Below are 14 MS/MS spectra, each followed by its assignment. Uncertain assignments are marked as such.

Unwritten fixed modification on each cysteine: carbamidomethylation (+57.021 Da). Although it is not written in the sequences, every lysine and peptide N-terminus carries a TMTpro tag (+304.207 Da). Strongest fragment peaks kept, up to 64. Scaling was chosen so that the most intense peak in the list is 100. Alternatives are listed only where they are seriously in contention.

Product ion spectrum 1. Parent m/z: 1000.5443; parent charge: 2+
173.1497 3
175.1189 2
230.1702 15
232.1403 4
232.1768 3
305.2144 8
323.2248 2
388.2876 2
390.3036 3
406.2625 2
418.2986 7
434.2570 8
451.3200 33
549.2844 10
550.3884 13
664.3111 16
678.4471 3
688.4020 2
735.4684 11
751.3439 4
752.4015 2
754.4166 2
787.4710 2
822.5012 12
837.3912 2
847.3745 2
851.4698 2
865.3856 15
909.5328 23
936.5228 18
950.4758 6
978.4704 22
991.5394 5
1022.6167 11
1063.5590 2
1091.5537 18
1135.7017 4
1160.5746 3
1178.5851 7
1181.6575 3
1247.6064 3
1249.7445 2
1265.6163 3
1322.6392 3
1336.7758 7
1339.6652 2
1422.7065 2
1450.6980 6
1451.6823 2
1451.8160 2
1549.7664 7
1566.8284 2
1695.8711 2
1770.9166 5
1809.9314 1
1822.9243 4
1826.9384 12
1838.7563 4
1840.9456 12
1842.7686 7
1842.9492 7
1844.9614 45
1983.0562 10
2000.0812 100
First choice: EDDSNLLSSGQVK (prob. 0.75)
Precursor neutral mass: 1999.074 Da
Fragment assignments:
intact tag	305.2144
a1	406.2625
b1	434.2570
y1	451.3200
b2	549.2844
y2	550.3884
b3	664.3111
y3	678.4471
y4	735.4684
b4	751.3439
y5	822.5012
a5	837.3912
b5-H2O	847.3745
b5	865.3856
y6	909.5328
a6	950.4758
b6	978.4704
p-H2O(2+)	991.5394
y7	1022.6167
a7	1063.5590
b7	1091.5537
y8	1135.7017
b8-H2O	1160.5746
b8	1178.5851
b9-H2O	1247.6064
y9	1249.7445
b9	1265.6163
b10	1322.6392
y10	1336.7758
a11	1422.7065
b11	1450.6980
b12	1549.7664
y12	1566.8284
p	2000.0812

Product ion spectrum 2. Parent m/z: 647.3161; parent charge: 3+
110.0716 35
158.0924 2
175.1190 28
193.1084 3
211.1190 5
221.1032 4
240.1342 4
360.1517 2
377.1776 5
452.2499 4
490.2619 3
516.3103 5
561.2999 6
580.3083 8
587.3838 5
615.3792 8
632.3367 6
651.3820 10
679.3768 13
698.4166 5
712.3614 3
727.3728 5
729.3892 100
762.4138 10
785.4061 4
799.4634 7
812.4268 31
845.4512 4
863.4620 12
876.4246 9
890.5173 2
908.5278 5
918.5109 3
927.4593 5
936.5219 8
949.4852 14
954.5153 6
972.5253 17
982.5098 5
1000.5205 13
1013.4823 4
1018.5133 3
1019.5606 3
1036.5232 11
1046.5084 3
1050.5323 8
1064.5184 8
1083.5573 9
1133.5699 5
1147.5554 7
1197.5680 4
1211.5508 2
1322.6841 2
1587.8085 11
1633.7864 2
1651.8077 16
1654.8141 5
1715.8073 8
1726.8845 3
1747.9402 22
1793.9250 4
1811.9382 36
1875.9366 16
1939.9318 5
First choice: M[Dioxidation]QVMTHM[Oxidation]PAAISDR (prob. 0.70) or MQVM[Dioxidation]THM[Oxidation]PAAISDR (prob. 0.20)
Positional isomers that this scan does not fully resolve.
Precursor neutral mass: 1938.926 Da
Fragment assignments (best match):
immonium H	110.0716
y1-NH3	158.0924
y1	175.1190
int. PAA	240.1342
y3-NH3	360.1517
y3	377.1776
y4	490.2619
y5	561.2999
y6	632.3367
y7-NH3	712.3614
y7	729.3892
y8-CH4SO	812.4268
y8	876.4246
b5	927.4593
y9-CH4SO	949.4852
y9	1013.4823
a6	1036.5232
b6-H2O	1046.5084
y10-CH4SO	1050.5323
b6	1064.5184
b7-CH4SO	1147.5554
b7	1211.5508
p	1939.9318

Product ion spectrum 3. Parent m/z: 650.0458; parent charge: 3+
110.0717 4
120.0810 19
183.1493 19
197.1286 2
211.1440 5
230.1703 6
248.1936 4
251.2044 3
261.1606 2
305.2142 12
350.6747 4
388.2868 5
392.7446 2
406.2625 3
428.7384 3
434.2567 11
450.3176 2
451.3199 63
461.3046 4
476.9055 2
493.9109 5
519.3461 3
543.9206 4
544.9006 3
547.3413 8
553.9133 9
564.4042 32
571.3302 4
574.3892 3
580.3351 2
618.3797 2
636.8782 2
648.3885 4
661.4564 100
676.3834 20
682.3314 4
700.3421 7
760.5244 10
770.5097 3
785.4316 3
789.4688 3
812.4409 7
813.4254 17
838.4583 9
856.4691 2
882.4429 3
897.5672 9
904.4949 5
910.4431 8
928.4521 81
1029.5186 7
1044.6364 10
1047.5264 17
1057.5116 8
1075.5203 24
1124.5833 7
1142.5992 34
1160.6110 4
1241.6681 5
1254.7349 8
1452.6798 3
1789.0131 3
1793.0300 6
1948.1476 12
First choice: EIELDFIVPLK + an aluminium ion in place of three protons (+23.958 Da) (site open) (prob. 0.90)
Precursor neutral mass: 1947.116 Da
Fragment assignments:
immonium F	120.0810
int. PL-CO	183.1493
int. VP	197.1286
int. PL	211.1440
int. FI	261.1606
intact tag	305.2142
a1	406.2625
b1	434.2567
y1	451.3199
a2	519.3461
b2	547.3413
y2	564.4042
y7-H2O(2+)	571.3302
y7(2+)	580.3351
y8(2+)	636.8782
a3	648.3885
y3	661.4564
b3	676.3834
y4	760.5244
b4	789.4688
b5-H2O	910.4431
b5	928.4521
a6	1047.5264
b6-H2O	1057.5116
b6	1075.5203
y8-H2O	1254.7349

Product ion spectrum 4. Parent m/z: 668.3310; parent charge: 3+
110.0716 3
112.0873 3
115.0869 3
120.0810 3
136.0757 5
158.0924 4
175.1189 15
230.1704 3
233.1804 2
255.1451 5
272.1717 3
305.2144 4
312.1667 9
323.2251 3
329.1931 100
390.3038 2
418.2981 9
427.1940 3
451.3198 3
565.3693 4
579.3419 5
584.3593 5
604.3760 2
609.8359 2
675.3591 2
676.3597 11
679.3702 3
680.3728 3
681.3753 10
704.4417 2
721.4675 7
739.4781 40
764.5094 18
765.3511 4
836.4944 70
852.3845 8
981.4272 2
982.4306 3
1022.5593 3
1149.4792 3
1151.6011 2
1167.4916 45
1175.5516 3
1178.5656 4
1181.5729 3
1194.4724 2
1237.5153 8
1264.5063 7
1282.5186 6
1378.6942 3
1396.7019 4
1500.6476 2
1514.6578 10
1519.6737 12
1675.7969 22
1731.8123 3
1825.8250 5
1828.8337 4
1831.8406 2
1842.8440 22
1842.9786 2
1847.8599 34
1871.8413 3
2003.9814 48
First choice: IFRN[Deamidated]GEESGTYDGPR (prob. 0.99)
Modified residues: deamidation on N4
Backbone bonds with an ion: 11 of 14
Precursor neutral mass: 2001.971 Da
Stretches of unproven order: G5-E6, G9-T10, Y11-D12
Fragment assignments:
immonium R-NH3	112.0873
immonium F	120.0810
immonium Y	136.0757
y1-NH3	158.0924
y1	175.1189
y2-NH3	255.1451
y2	272.1717
intact tag	305.2144
y3-NH3	312.1667
y3	329.1931
a1	390.3038
b1	418.2981
y4-NH3	427.1940
b2	565.3693
b3-NH3	704.4417
b3	721.4675
y7	765.3511
b4	836.4944
y8	852.3845
y9	981.4272
b6	1022.5593
y11-H2O	1149.4792
b7	1151.6011
y11	1167.4916
y12-H2O	1264.5063
y12	1282.5186
b10-H2O	1378.6942
b10	1396.7019
b13	1731.8123

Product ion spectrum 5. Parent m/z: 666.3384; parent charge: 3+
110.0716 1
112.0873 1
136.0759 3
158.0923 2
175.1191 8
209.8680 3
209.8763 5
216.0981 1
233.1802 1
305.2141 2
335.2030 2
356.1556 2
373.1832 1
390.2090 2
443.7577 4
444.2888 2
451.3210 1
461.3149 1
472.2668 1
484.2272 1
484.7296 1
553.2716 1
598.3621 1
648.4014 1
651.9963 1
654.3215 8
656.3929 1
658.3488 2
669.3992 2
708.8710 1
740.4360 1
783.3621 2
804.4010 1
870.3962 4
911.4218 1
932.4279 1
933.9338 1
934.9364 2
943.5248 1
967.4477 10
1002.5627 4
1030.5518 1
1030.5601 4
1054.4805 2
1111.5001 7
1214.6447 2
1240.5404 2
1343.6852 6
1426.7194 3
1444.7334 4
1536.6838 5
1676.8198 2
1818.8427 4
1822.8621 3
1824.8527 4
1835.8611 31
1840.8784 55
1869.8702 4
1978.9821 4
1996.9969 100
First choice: RPGAAEGSPSQ[Deamidated]TYSQR (prob. 0.99)
Modified residues: deamidation on Q11
Backbone bonds with an ion: 11 of 15
Precursor neutral mass: 1995.993 Da
Stretches of unproven order: P2-A5, S14-Q15
Fragment assignments:
immonium R-NH3	112.0873
immonium Y	136.0759
y1-NH3	158.0923
y1	175.1191
intact tag	305.2141
b4-NH3(2+)	335.2030
y3-NH3	373.1832
y3	390.2090
b6(2+)	443.7577
b1	461.3149
b7(2+)	472.2668
y8(2+)	484.2272
y8(2+) iso1	484.7296
y4	553.2716
b3-NH3	598.3621
y5	654.3215
b4-NH3	669.3992
b5-NH3	740.4360
y6	783.3621
b13(2+)	804.4010
y7	870.3962
b7	943.5248
y8	967.4477
a8	1002.5627
b8	1030.5601
y9	1054.4805
y10	1111.5001
b10	1214.6447
y11	1240.5404
b11	1343.6852
b12-H2O	1426.7194
b12	1444.7334
y15	1536.6838
b14-H2O	1676.8198
p	1996.9969

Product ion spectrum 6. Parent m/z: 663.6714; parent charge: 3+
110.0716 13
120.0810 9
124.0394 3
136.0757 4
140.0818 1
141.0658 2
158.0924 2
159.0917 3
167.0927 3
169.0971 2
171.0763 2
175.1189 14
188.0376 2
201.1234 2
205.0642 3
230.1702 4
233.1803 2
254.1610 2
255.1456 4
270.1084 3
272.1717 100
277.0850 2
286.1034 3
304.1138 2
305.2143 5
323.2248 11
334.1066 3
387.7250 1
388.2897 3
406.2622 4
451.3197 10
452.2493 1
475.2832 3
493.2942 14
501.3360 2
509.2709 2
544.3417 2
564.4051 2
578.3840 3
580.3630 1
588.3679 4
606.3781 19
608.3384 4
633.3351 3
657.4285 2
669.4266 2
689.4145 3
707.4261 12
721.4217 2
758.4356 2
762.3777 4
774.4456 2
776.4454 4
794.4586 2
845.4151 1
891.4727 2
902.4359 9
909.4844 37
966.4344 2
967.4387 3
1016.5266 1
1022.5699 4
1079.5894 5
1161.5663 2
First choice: TSITSDIGM[Oxidation]EFVDPR at M+1 (prob. 0.99)
Modified residues: oxidation on M9
Backbone bonds with an ion: 12 of 14
Precursor neutral mass: 1987.992 Da (M+1 peak)
Stretches of unproven order: F11-D13
Fragment assignments:
immonium F	120.0810
y1-NH3	158.0924
y1	175.1189
int. SI	201.1234
int. GM[Oxidation]	205.0642
y2-H2O	254.1610
y2-NH3	255.1456
y2	272.1717
int. M[Oxidation]E	277.0850
int. TSD-H2O	286.1034
int. TSD	304.1138
intact tag	305.2143
int. GM[Oxidation]E	334.1066
b1	406.2622
b2-H2O	475.2832
b2	493.2942
a3	578.3840
b3-H2O	588.3679
b3	606.3781
y5	633.3351
b4-H2O	689.4145
b4	707.4261
y6	762.3777
b5-H2O	776.4454
b5	794.4586
y7-CH4SO	845.4151
b6-H2O	891.4727
y8-CH4SO	902.4359
b6	909.4844
y8	966.4344
y8 iso1	967.4387
b7	1022.5699
b8	1079.5894

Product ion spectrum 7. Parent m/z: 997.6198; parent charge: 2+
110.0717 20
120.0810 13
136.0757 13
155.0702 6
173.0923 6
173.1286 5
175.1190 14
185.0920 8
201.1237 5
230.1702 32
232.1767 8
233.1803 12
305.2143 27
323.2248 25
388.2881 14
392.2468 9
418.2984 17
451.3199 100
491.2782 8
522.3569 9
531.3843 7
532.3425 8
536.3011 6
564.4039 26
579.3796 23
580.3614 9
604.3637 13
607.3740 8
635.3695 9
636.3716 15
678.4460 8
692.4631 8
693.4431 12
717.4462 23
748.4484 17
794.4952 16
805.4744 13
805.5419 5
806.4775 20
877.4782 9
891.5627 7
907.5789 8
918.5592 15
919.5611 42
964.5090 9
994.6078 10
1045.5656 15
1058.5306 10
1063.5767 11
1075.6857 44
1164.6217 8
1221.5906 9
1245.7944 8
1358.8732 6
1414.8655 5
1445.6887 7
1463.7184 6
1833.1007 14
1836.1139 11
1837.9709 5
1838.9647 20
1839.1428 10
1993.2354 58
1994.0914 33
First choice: SSGVLGLPTALLGAK at M+2 (prob. 0.99)
Modified residues: only the fixed ones
Backbone bonds with an ion: 11 of 14
Precursor neutral mass: 1993.225 Da (M+2 peak)
Stretches of unproven order: S2-G3, P8-A10
Fragment assignments:
intact tag	305.2143
b1	392.2468
y1	451.3199
y2	522.3569
b3	536.3011
y3	579.3796
a4	607.3740
b4	635.3695
b4 iso1	636.3716
y4	692.4631
b5	748.4484
b6	805.4744
y5	805.5419
b6 iso1	806.4775
b7	918.5592
b7 iso1	919.5611

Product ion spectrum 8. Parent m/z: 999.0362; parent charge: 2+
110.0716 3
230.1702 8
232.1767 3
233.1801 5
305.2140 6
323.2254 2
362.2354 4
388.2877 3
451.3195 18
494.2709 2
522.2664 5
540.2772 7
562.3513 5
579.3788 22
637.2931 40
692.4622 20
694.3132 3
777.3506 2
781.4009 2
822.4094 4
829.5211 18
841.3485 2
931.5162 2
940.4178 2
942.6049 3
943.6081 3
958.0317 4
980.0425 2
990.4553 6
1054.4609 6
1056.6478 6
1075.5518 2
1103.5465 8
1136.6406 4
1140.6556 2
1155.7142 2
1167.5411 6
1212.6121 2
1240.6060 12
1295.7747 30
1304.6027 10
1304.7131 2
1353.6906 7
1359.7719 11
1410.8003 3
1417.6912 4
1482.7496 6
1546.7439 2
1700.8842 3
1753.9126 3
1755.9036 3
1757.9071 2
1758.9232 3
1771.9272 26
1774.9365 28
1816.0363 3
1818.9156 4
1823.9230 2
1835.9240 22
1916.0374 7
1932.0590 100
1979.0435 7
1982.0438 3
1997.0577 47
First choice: GCN[Deamidated]GM[Oxidation]VNLHIQK at M+1 (prob. 0.90)
Modified residues: deamidation on N3 and oxidation on M5
Backbone bonds with an ion: 11 of 11
Precursor neutral mass: 1996.058 Da (M+1 peak)
Stretches of unproven order: none
Fragment assignments:
immonium H	110.0716
intact tag	305.2140
b1	362.2354
y1	451.3195
a2	494.2709
b2	522.2664
y2-NH3	562.3513
y2	579.3788
b3	637.2931
y3	692.4622
b4	694.3132
b5-CH4SO	777.3506
y4	829.5211
b5	841.3485
b6	940.4178
y5	942.6049
y5 iso1	943.6081
b7	1054.4609
y6	1056.6478
b8-CH4SO	1103.5465
y7	1155.7142
b8	1167.5411
b9-CH4SO	1240.6060
y9-CH4SO	1295.7747
b9	1304.6027
b10-CH4SO	1353.6906
y9	1359.7719
y10-CH4SO	1410.8003
b10	1417.6912

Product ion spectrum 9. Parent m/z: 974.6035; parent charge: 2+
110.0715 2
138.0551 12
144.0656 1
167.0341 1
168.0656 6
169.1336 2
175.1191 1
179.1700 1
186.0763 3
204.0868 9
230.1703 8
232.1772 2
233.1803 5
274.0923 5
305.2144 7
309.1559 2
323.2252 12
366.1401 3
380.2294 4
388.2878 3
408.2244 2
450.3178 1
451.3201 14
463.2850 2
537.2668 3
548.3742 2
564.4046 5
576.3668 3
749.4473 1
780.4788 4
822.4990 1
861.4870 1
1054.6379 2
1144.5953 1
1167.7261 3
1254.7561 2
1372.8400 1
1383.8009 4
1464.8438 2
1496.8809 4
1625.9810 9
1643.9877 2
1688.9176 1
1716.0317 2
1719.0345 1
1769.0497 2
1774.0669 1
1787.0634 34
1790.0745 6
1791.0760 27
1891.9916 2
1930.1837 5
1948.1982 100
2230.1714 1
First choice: LGMEKSELK at M+1 (prob. 0.35)
Precursor neutral mass: 1947.192 Da (M+1 peak)
Fragment assignments:
y1	451.3201
y2	564.4046
y4	780.4788
b5	1167.7261
b6	1254.7561
b7	1383.8009
b8	1496.8809

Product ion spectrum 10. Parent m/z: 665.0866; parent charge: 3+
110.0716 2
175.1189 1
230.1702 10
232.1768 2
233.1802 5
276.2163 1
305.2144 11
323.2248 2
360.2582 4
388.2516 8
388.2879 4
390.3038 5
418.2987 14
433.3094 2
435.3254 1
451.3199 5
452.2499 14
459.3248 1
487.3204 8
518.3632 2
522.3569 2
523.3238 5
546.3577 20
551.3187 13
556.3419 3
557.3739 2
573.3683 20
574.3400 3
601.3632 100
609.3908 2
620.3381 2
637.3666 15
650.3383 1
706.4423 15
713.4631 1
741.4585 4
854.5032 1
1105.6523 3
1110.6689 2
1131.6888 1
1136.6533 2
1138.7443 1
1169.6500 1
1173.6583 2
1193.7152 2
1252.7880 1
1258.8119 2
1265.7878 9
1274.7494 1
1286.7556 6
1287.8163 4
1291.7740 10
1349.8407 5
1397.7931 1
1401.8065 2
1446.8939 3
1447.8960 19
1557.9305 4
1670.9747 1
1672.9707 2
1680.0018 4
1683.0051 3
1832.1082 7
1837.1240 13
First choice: LQPPNKPSAK at M+1 (prob. 0.99)
Modified residues: only the fixed ones
Backbone bonds with an ion: 9 of 9
Precursor neutral mass: 1992.238 Da (M+1 peak)
Stretches of unproven order: none
Fragment assignments:
intact tag	305.2144
a1	390.3038
b1	418.2987
y1-H2O	433.3094
y1	451.3199
a2	518.3632
y2	522.3569
b2	546.3577
y3	609.3908
y4	706.4423
b5	854.5032
y5	1138.7443
y6	1252.7880
y7	1349.8407
y8	1446.8939
y8 iso1	1447.8960
y9-NH3	1557.9305

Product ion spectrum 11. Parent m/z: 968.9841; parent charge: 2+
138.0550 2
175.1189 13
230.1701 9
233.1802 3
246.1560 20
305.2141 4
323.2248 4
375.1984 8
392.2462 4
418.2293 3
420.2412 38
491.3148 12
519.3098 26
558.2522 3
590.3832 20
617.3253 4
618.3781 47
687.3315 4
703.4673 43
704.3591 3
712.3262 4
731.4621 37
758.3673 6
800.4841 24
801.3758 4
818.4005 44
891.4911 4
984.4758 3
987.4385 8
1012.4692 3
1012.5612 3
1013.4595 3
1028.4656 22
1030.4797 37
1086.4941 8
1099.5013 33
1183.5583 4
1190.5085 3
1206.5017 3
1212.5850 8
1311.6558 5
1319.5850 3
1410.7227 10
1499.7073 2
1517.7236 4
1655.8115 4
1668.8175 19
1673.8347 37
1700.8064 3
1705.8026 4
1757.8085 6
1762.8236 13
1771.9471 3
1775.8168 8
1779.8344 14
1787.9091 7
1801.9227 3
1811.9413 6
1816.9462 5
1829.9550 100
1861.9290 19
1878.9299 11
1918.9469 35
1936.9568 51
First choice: DVVICP[Oxidation]DNSLEEAR (prob. 0.75)
Precursor neutral mass: 1935.954 Da
Fragment assignments:
y1	175.1189
y2	246.1560
intact tag	305.2141
y3	375.1984
a1	392.2462
b1	420.2412
a2	491.3148
b2	519.3098
a3	590.3832
y5	617.3253
b3	618.3781
y6-NH3	687.3315
a4	703.4673
y6	704.3591
b4	731.4621
y7-NH3	801.3758
y7	818.4005
b5	891.4911
y9-H2O	1028.4656
y10	1206.5017
y11	1319.5850
y13-H2O	1499.7073
y13	1517.7236
p	1936.9568

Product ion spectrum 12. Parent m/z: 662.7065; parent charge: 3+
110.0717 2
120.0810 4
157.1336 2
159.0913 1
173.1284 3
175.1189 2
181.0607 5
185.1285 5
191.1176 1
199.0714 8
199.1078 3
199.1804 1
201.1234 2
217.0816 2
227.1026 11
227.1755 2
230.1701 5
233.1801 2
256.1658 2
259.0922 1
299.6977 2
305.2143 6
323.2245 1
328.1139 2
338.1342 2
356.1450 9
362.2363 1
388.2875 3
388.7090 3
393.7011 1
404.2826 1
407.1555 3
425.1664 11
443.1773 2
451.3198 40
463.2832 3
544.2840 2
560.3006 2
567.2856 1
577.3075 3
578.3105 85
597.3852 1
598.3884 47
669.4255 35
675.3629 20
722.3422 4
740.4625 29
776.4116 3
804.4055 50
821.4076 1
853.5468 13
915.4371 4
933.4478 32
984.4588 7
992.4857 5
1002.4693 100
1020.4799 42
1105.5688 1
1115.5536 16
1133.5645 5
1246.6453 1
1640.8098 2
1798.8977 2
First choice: GTDPEESILAAFK (prob. 0.99)
Modified residues: only the fixed ones
Backbone bonds with an ion: 12 of 12
Precursor neutral mass: 1985.098 Da
Stretches of unproven order: none
Fragment assignments:
immonium F	120.0810
int. LA-CO	157.1336
int. SI-CO	173.1284
int. LA	185.1285
int. TD-H2O	199.0714
int. PE-CO	199.1078
int. IL-CO	199.1804
int. SI	201.1234
int. TD	217.0816
int. PE	227.1026
int. IL	227.1755
int. LAA	256.1658
int. EE	259.0922
y2(2+)	299.6977
intact tag	305.2143
int. PEE-H2O	338.1342
int. PEE	356.1450
b1	362.2363
int. TDPE	443.1773
y1	451.3198
b2	463.2832
b3-H2O	560.3006
b3	578.3105
y2	598.3884
y3	669.4255
b4	675.3629
y4	740.4625
a5	776.4116
b5	804.4055
y5	853.5468
b6-H2O	915.4371
b6	933.4478
a7	992.4857
b7-H2O	1002.4693
b7	1020.4799
a8	1105.5688
b8-H2O	1115.5536
b8	1133.5645
b9	1246.6453

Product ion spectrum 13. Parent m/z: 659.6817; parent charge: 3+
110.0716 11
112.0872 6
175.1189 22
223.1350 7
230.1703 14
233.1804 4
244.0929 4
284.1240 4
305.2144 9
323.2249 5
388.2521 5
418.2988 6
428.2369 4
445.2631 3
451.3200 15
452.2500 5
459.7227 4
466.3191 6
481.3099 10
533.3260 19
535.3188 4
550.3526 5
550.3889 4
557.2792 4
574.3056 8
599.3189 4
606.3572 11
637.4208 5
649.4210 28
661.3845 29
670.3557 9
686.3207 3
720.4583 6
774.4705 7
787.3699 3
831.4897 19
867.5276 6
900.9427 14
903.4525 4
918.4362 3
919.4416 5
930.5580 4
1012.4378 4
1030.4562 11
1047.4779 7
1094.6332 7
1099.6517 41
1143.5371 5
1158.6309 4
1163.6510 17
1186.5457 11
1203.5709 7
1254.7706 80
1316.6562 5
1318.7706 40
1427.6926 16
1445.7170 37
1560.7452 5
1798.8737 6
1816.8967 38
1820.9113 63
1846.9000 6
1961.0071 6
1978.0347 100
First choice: LN[Deamidated]QIGVENTEENRR (prob. 0.99)
Modified residues: deamidation on N2
Backbone bonds with an ion: 10 of 13
Precursor neutral mass: 1976.023 Da
Stretches of unproven order: N8-E10, N12-R13
Fragment assignments:
immonium R-NH3	112.0872
y1	175.1189
y3(2+)	223.1350
intact tag	305.2144
b1	418.2988
y3-NH3	428.2369
y3	445.2631
y7(2+)	459.7227
b2	533.3260
y4-NH3	557.2792
y4	574.3056
b3	661.3845
y5-NH3	686.3207
b4	774.4705
y6-NH3	787.3699
b5	831.4897
y7	918.4362
b6	930.5580
y8-NH3	1030.4562
y8	1047.4779
y10-NH3	1186.5457
y10	1203.5709
y11	1316.6562
y12-NH3	1427.6926

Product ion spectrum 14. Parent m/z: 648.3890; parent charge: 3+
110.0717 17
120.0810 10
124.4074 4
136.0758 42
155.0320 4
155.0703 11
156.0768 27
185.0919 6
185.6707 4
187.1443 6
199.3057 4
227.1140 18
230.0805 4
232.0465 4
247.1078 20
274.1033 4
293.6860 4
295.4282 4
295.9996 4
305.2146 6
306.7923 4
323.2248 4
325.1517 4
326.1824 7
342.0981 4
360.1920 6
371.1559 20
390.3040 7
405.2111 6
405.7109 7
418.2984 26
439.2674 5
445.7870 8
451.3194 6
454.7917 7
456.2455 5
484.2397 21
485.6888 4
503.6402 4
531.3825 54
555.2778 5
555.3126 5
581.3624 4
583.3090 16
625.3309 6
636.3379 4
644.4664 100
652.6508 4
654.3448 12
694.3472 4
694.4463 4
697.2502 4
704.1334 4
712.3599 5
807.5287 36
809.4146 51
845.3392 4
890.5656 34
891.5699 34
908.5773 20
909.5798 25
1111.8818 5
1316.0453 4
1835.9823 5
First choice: LLLYTILPSGELVAH (prob. 0.99)
Modified residues: only the fixed ones
Backbone bonds with an ion: 12 of 14
Precursor neutral mass: 1942.145 Da
Stretches of unproven order: G10-E11
Fragment assignments:
immonium H	110.0717
immonium Y	136.0758
y1	156.0768
int. PS	185.0919
y2	227.1140
int. SGE	274.1033
intact tag	305.2146
y3	326.1824
int. PSGE	371.1559
a1	390.3040
y8(2+)	405.2111
b1	418.2984
y4	439.2674
int. PSGEL	484.2397
b2	531.3825
int. PSGELV	583.3090
y6	625.3309
b3	644.4664
y7-H2O	694.3472
y7	712.3599
b4	807.5287
y8	809.4146
b5-H2O	890.5656
b5-H2O iso1	891.5699
b5	908.5773

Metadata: Species of origin: Python bivittatus. Enzyme used for proteolysis: trypsin. Instrument of acquisition: Q Exactive HF-X. The peak lists were processed by MaxQuant, which moves fragments of known charge to their 1+ m/z.